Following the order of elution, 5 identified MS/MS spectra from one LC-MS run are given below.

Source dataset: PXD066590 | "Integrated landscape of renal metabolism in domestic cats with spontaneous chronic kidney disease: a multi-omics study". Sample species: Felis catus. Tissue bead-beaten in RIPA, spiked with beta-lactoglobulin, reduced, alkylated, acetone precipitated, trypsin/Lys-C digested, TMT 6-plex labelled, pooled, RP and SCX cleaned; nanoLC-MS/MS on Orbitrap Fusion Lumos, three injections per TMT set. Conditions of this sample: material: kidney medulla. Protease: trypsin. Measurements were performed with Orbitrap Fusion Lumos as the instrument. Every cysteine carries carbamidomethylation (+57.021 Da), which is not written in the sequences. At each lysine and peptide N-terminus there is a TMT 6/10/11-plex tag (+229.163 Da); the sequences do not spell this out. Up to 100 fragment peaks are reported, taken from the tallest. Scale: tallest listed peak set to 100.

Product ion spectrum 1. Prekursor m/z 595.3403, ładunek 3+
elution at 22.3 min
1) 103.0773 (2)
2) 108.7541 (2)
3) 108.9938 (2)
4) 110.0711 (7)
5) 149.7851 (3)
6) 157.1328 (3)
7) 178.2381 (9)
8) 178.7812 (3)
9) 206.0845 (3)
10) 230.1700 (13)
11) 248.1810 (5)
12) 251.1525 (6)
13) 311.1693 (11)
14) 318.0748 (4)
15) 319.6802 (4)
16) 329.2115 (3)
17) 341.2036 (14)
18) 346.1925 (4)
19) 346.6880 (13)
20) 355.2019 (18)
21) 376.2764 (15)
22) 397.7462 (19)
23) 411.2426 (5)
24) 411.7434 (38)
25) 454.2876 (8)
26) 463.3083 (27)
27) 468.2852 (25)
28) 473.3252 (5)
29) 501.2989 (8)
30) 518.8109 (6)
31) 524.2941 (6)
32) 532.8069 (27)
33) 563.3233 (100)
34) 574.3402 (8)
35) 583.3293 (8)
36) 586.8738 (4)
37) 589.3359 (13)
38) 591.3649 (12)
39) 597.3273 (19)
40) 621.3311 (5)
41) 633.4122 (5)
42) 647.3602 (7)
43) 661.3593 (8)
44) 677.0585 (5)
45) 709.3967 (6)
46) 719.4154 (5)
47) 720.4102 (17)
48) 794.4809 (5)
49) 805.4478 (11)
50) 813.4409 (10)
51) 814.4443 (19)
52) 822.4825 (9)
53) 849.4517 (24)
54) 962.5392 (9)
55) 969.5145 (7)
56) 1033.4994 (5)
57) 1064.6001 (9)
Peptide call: RDHALLEEQSK
Conf.: very high, 99%
Ions assigned:
imm(H) 110.0711
tag ion 230.1700
b2^2 251.1525
b3-NH3^2 311.1693
b3^2 319.6802
b4-H2O^2 346.1925
b4-NH3^2 346.6880
b4^2 355.2019
y1 376.2764
b5^2 411.7434
y2 463.3083
b6^2 468.2852
b2 501.2989
b7-NH3^2 524.2941
b7^2 532.8069
y3-NH3 574.3402
p-H2O^3 589.3359
y3 591.3649
b8^2 597.3273
b3-NH3 621.3311
b9^2 661.3593
b4 709.3967
y4 720.4102
a5 794.4809
b5-NH3 805.4478
b5 822.4825
y5 849.4517
y6 962.5392
b7 1064.6001

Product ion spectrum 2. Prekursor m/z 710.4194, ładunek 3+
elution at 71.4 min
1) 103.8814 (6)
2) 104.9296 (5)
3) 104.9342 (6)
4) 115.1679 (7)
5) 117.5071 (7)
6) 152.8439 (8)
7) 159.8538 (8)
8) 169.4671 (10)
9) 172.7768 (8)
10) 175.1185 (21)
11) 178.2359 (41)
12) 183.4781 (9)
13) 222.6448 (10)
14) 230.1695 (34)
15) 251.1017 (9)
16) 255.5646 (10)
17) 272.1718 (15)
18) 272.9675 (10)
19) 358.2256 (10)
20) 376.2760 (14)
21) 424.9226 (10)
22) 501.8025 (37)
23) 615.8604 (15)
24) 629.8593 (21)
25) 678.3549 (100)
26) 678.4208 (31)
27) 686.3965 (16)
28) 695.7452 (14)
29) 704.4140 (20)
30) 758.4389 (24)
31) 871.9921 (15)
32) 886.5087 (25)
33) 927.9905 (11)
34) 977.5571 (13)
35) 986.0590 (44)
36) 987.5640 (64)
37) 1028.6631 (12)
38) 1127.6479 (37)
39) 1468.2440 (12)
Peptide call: QATKDAGQISGLNVLR
Conf.: high, 90%
Ions assigned:
y1 175.1185
tag ion 230.1695
b1 358.2256
b5^2 501.8025
b8^2 629.8593
b9^2 686.3965
p-H2O^3 704.4140
y7 758.4389
b13^2 871.9921
y15^2 886.5087
y11 1127.6479

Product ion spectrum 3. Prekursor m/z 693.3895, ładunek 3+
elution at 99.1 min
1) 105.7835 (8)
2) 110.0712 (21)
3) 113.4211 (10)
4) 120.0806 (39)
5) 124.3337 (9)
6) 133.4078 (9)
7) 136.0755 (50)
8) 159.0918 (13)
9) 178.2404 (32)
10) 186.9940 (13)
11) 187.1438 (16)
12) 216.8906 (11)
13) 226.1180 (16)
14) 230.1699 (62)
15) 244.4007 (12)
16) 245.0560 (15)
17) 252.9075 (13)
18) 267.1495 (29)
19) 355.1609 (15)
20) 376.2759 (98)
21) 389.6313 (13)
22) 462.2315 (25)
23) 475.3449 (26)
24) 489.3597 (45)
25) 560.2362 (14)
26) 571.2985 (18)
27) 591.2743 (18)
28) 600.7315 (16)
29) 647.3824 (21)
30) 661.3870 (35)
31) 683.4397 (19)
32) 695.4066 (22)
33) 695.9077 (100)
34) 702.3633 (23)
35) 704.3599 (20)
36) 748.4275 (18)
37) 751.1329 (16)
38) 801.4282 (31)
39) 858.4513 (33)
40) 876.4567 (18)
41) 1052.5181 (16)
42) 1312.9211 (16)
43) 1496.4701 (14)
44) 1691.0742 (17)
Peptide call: QTGEGVGPQEYTLIK
Conf.: high, 90%
Ions assigned:
imm(Y) 136.0755
tag ion 230.1699
internal PQE 355.1609
y1 376.2759
y2 489.3597
b5 702.3633
b6 801.4282
b7 858.4513

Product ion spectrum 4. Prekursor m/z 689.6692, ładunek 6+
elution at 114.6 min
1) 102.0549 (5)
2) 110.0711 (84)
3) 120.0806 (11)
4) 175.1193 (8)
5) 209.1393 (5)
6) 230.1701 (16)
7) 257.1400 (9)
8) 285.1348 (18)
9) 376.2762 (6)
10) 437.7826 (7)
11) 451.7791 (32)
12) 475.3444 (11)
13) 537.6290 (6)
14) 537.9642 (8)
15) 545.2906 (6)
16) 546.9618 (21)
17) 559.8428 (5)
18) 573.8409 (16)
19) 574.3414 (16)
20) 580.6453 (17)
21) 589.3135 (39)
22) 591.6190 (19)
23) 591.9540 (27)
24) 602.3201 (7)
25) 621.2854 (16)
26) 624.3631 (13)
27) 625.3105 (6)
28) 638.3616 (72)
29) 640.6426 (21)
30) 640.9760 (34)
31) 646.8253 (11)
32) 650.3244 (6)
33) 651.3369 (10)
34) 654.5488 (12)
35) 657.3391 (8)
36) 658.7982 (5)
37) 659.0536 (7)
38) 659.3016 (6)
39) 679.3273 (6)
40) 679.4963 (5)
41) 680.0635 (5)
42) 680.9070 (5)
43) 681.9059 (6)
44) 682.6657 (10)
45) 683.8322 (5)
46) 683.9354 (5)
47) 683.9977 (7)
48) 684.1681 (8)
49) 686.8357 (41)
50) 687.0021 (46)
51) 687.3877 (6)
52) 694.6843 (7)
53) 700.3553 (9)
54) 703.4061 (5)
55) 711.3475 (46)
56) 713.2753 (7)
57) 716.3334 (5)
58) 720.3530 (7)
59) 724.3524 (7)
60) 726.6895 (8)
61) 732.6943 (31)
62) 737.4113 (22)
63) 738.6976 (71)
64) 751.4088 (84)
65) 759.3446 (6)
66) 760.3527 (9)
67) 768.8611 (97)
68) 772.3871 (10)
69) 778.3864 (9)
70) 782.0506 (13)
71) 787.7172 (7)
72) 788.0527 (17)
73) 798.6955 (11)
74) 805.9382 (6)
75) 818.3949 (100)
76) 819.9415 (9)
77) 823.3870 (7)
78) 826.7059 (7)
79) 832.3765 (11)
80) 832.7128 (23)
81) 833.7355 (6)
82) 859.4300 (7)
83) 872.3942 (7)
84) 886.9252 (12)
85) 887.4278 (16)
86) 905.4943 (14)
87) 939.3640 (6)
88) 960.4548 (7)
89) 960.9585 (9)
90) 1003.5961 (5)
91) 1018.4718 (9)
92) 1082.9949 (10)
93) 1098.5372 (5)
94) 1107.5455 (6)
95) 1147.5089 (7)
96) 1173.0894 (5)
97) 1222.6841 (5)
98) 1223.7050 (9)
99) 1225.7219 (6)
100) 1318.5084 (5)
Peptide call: WEKPFEPEHTTEEDFHVDEDTTVRVPMMSR
Conf.: very high, 99%
Ions assigned:
imm(E) 102.0549
imm(H) 110.0711
imm(F) 120.0806
y1 175.1193
tag ion 230.1701
internal FH-CO 257.1400
internal FH 285.1348
b3^2 451.7791
b2 545.2906
b9^3 546.9618
b5^2 573.8409
b5^2 isotope 574.3414
b10^3 580.6453
y10^2 589.3135
y15^3 591.6190
y15^3 isotope 591.9540
y5 621.2854
b6^2 638.3616
y16^3 640.6426
y16^3 isotope 640.9760
y11^2 646.8253
b12^3 657.3391
p-NH3^6 686.8357
p-NH3^6 isotope 687.0021
b13^3 700.3553
y12^2 711.3475
y6 720.3530
b14^3 738.6976
b8^2 751.4088
y13-NH3^2 760.3527
y13^2 768.8611
b15^3 787.7172
b15^3 isotope 788.0527
y20^3 798.6955
y14^2 818.3949
b9^2 819.9415
y21^3 832.3765
y21^3 isotope 832.7128
y7-NH3 859.4300
y15^2 886.9252
y15^2 isotope 887.4278
y16^2 960.4548
y16^2 isotope 960.9585
b14-H2O^2 1098.5372
b14^2 1107.5455

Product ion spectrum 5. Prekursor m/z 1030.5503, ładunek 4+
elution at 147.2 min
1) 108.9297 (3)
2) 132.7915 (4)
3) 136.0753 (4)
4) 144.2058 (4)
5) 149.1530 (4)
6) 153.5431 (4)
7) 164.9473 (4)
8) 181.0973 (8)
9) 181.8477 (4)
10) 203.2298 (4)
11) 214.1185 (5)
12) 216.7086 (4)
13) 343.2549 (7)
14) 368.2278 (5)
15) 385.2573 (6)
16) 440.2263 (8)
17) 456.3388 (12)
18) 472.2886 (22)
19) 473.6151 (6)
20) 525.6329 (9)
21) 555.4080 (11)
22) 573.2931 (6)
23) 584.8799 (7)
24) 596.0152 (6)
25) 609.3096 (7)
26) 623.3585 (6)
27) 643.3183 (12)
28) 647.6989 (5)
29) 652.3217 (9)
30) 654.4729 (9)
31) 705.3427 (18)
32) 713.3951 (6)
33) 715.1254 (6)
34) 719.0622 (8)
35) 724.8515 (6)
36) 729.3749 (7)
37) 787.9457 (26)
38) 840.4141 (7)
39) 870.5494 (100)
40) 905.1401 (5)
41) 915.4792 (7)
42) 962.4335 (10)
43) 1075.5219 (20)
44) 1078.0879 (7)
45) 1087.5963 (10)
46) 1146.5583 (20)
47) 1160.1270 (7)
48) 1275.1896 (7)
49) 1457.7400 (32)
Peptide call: LLVVTDPRADHQPLTEASYVNLPTIALCNTDSPLR
Conf.: high, 90%
Ions assigned:
imm(Y) 136.0753
internal VN 214.1185
b1 343.2549
y3-NH3 368.2278
y3 385.2573
internal DPRA 440.2263
b2 456.3388
y4 472.2886
b12^3 525.6329
b3 555.4080
b4 654.4729
internal PRADHQ 705.3427
y13^2 729.3749
b12^2 787.9457
b6 870.5494
y8 962.4335
y9 1075.5219
b18-H2O^2 1078.0879
y10 1146.5583
b21^2 1275.1896
y13 1457.7400